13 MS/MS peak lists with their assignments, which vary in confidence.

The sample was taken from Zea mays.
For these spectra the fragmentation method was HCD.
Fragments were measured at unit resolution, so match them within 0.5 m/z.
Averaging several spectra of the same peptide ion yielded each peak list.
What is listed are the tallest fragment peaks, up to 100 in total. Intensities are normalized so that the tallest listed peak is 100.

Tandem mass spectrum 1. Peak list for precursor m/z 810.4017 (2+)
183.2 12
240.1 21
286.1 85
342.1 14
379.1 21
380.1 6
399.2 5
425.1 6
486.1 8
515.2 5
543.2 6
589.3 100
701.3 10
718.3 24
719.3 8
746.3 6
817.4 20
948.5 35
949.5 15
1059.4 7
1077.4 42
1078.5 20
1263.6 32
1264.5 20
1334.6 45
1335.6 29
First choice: VWAWEMVEPLMTK
Reliability: 99%
Marked peaks: b2 286.1, y3 379.1, y3 iso1 380.1, a4 515.2, b4 543.2, y5 589.3, y6-NH3 701.3, y6 718.3, y6 iso1 719.3, y7 817.4, y8 948.5, y8 iso1 949.5, y9-H2O 1059.4, y9 1077.4, y9 iso1 1078.5, y10 1263.6, y10 iso1 1264.5, y11 1334.6, y11 iso1 1335.6

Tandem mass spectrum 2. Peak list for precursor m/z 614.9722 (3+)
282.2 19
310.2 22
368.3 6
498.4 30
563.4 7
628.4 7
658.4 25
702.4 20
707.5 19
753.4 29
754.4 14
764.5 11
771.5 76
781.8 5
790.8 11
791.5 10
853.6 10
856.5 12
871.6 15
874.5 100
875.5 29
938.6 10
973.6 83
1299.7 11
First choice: YVSGHNLVVDGGFTSYK
Reliability: 99%
Marked peaks: y2 310.2, y4 498.4, y5-NH3 628.4, b6 658.4, y6 702.4, b7-H2O 753.4, b7 771.5, y15++ 790.8, y8-H2O 856.5, y8 874.5, y8 iso1 875.5, y9 973.6, y12 1299.7

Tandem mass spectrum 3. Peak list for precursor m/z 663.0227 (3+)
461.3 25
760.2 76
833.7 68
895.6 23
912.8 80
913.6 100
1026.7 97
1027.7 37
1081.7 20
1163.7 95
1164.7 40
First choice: YSAFIELHIEQGPILEK
Reliability: 90%
Marked peaks: y13++ 760.2, y14++ 833.7, y8-H2O 895.6, y16++ 912.8, y8 913.6, y9 1026.7, y9 iso1 1027.7, y10 1163.7, y10 iso1 1164.7

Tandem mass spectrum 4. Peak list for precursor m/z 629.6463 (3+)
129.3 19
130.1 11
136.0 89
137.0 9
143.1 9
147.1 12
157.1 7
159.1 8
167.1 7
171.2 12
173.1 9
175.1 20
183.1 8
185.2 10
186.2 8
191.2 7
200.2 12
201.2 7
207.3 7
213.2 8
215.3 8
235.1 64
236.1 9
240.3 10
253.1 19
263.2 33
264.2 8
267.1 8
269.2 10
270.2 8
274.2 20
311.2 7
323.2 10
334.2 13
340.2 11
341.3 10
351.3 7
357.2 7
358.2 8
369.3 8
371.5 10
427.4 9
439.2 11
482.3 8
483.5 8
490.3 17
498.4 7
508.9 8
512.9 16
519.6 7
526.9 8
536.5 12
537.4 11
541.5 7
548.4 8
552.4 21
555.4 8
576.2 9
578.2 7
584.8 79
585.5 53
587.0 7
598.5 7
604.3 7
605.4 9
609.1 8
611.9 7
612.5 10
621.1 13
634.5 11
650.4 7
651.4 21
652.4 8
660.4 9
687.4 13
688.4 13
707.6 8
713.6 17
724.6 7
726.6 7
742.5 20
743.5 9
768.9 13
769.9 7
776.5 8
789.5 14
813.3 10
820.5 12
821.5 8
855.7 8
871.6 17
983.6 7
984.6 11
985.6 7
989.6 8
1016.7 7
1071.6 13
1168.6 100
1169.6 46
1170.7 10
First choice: VYAQGTVPSLEHDSEVR
Reliability: 99%
Marked peaks: immonium Y 136.0, y1-H2O 157.1, y1 175.1, a2 235.1, b2 263.2, y2 274.2, b3 334.2, y4 490.3, b10++ 508.9, y9++ 536.5, y10++ 584.8, y5 605.4, y11++ 634.5, y13++ 713.6, y6 742.5, y6 iso1 743.5, y15++ 813.3, y8 984.6, y8 iso1 985.6, b10 1016.7, y9 1071.6, y10 1168.6, y10 iso1 1169.6

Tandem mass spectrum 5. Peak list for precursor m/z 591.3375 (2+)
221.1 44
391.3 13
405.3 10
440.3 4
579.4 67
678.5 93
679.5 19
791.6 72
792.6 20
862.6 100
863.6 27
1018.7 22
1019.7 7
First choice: YGVALVFTGVR
Reliability: 99%
Marked peaks: b2 221.1, b4 391.3, y5 579.4, y6 678.5, y6 iso1 679.5, y7 791.6, y7 iso1 792.6, y8 862.6, y8 iso1 863.6, y10 1018.7, y10 iso1 1019.7

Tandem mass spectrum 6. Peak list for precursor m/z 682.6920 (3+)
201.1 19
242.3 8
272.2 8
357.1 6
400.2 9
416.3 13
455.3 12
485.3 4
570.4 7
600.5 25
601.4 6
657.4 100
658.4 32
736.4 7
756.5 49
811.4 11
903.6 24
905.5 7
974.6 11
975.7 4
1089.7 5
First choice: VQQVDTTGAGDAFVGALLQR
Reliability: 90%
Marked peaks: y3 416.3, b4 455.3, b5 570.4, y5 600.5, y5 iso1 601.4, y6 657.4, y6 iso1 658.4, y7 756.5, b8-H2O 811.4, y8 903.6, y9 974.6, y9 iso1 975.7, y10 1089.7

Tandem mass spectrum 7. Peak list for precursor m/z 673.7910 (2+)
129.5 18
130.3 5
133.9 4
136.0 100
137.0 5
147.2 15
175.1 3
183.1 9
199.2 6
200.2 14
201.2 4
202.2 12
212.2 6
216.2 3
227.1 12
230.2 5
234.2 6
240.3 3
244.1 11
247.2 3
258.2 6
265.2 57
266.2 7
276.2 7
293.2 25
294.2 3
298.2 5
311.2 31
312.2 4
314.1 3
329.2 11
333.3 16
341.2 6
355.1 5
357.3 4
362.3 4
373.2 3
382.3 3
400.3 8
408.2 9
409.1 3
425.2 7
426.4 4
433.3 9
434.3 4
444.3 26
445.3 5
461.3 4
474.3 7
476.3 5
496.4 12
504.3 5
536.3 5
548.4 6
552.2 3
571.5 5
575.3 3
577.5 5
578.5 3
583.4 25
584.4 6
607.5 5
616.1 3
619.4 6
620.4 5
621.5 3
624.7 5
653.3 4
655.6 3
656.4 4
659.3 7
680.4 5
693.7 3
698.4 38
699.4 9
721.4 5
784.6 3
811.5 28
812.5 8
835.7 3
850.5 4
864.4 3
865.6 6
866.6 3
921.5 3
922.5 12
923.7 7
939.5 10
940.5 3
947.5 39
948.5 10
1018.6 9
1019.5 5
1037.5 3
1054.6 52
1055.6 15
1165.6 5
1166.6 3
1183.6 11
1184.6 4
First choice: YEDQIDSYGEK
Reliability: 99%
Marked peaks: y1 147.2, y2-H2O 258.2, a2 265.2, y2 276.2, b2 293.2, y3 333.3, b3 408.2, b3 iso1 409.1, y4 496.4, b4 536.3, y5 583.4, y5 iso1 584.4, y6-H2O 680.4, y6 698.4, y6 iso1 699.4, y7 811.5, y7 iso1 812.5, y8-H2O 921.5, y8-NH3 922.5, y8-NH3 iso1 923.7, y8 939.5, y8 iso1 940.5, y9-NH3 1037.5, y9 1054.6, y9 iso1 1055.6, y10-H2O 1165.6, y10 1183.6, y10 iso1 1184.6

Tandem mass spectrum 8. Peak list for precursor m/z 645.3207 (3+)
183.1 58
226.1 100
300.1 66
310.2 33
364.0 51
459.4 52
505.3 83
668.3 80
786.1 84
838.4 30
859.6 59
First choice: VVTFDKNPDNHPYLM(+15.99)K
Reliability: 60%
Marked peaks: b3 300.1

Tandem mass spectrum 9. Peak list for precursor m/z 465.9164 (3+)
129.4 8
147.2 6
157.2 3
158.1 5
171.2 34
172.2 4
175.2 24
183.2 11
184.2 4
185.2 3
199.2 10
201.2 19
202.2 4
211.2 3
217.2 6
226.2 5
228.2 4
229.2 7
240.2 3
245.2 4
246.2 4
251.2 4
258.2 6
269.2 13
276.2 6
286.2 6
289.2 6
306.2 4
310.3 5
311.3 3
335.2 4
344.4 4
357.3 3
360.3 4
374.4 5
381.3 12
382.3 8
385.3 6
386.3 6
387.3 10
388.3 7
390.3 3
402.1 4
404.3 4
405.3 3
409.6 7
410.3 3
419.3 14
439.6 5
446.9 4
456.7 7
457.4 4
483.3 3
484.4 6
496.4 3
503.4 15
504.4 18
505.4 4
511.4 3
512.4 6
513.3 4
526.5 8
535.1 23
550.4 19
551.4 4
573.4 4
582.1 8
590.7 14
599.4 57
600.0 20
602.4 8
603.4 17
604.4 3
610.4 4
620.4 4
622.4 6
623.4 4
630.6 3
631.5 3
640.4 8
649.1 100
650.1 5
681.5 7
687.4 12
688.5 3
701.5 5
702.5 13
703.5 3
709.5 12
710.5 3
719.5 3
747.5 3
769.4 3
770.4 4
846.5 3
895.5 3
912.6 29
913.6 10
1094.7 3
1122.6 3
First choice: VVERPQHMLMR
Reliability: 99%
Marked peaks: y1-H2O 157.2, y1-NH3 158.1, a2 171.2, y1 175.2, b2 199.2, y2-NH3 289.2, y2 306.2, y5++ 344.4, y3 419.3, b4 484.4, y8++ 535.1, y4 550.4, y4 iso1 551.4, y9++ 599.4, b10-H2O++ 602.4, y10++ 649.1, y5 687.4, y5 iso1 688.5, b6 709.5, b6 iso1 710.5, b7 846.5, y7 912.6, y7 iso1 913.6

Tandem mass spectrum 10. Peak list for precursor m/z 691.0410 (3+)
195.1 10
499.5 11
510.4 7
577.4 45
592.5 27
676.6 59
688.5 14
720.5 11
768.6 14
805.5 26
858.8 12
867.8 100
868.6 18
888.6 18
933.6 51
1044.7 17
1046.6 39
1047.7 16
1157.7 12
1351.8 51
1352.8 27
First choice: VTHPTLAPAHLQDLPGFTR
Reliability: 90%
Marked peaks: y5 577.4, y10++ 592.5, y12++ 676.6, b7 720.5, y14++ 768.6, y7 805.5, y16-H2O++ 858.8, y16++ 867.8, b9 888.6, y8 933.6, y9 1046.6, y9 iso1 1047.7, y12 1351.8, y12 iso1 1352.8

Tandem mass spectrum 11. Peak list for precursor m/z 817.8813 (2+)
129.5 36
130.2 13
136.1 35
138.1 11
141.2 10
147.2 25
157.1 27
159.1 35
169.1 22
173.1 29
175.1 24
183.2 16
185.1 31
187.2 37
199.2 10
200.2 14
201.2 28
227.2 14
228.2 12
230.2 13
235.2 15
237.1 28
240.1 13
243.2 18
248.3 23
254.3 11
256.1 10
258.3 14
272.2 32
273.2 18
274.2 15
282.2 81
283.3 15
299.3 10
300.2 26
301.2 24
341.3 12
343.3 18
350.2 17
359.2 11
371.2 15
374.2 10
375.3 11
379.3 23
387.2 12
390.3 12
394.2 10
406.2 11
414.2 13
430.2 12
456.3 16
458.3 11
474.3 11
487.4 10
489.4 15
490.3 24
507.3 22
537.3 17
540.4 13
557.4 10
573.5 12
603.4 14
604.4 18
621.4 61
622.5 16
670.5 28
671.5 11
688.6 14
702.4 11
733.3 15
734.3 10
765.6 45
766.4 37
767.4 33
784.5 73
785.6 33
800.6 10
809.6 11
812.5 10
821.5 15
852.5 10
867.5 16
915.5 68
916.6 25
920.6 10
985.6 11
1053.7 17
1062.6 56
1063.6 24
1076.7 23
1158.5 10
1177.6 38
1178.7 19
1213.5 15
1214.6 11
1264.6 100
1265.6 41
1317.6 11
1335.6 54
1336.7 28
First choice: VSLASDFMYNQMTK
Reliability: 99%
Marked peaks: immonium Y 136.1, y1 147.2, a2 159.1, b2-H2O 169.1, b2 187.2, y2-H2O 230.2, y2 248.3, a3 272.2, b3-H2O 282.2, b3 300.2, a4 343.3, b4 371.2, y3 379.3, b5 458.3, y4-H2O 489.4, y4-NH3 490.3, y4 507.3, b6 573.5, y5-H2O 603.4, y5-NH3 604.4, y5 621.4, y5 iso1 622.5, b7-H2O 702.4, y6 784.5, y6 iso1 785.6, y7 915.5, y7 iso1 916.6, y8 1062.6, y8 iso1 1063.6, y9 1177.6, y9 iso1 1178.7, y10 1264.6, y10 iso1 1265.6, y11-H2O 1317.6, y11 1335.6, y11 iso1 1336.7

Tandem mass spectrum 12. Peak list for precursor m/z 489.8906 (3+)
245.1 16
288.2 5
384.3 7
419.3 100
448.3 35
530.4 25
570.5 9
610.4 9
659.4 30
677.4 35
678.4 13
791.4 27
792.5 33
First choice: YFHEVDEELMR
Reliability: 90%
Marked peaks: y2-H2O 288.2, y3 419.3, b3 448.3, y4-H2O 530.4, y9-H2O++ 570.5, y5-H2O 659.4, y5 677.4, y5 iso1 678.4, b6 791.4, y6 792.5

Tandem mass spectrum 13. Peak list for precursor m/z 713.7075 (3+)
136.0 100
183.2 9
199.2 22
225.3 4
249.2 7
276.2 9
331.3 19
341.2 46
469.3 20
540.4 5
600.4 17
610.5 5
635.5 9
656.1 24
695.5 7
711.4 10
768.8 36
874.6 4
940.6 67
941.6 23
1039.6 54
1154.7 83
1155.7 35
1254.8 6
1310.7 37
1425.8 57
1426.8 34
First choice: YVLLPQDGVDVDILHDATR
Reliability: 90%
Marked peaks: immonium Y 136.0, y2 276.2, b11++ 600.4, y12++ 656.1, y6-NH3 695.5, y8 940.6, y8 iso1 941.6, y9 1039.6, y10 1154.7, y10 iso1 1155.7, y12 1310.7, y13 1425.8, y13 iso1 1426.8